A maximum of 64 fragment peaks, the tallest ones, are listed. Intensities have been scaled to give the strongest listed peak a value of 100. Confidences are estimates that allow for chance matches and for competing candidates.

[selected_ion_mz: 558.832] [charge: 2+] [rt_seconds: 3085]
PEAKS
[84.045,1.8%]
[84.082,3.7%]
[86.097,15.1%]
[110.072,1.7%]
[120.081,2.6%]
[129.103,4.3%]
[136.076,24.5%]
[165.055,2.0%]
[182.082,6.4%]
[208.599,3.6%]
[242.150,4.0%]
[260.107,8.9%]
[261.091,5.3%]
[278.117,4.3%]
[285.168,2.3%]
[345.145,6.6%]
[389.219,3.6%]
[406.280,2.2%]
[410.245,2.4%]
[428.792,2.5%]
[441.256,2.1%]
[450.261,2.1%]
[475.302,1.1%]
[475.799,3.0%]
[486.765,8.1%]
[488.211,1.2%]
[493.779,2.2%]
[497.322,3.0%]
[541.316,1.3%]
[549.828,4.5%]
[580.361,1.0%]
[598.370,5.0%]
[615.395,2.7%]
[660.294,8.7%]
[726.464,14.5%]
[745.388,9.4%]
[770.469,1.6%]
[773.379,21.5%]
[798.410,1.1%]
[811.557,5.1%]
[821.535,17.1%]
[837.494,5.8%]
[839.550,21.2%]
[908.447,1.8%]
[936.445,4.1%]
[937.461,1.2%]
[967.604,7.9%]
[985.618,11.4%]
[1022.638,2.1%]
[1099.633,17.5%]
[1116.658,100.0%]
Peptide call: QRIVTKLQM, very strong, 99%
Formula: C48H89N15O13S; Calculated monoisotopic mass: 1115.6485 Da; Bonds covered: 6 of 8; Taxon: Homo sapiens; Neutral mass: 1115.649 Da; Stretches of unproven order: Q1-R2, I3-V4
Ions assigned: imm Q-NH3 (84.05), imm K-NH3 (84.08), imm L/I (86.10), y2-H2O (260.11), y2-NH3 (261.09), y2 (278.12), b2 (285.17), b8-H2O++ (475.30), b8-NH3++ (475.80), b4 (497.32), parent-H2O++ (549.83), b5-H2O (580.36), b5 (598.37), b6 (726.46), a7 (811.56), b7-H2O (821.54), b7 (839.55), b8 (967.60), parent (1116.66)

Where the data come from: The sample material stems from Homo sapiens. Recorded for this sample: material: lung tumor tissue; clinical group: non-small cell lung carcinoma; extract: MHC class I immunoprecipitation (W6/32), eluted peptides. Undigested sample; no protease applied. The measurements were made on orbitrap.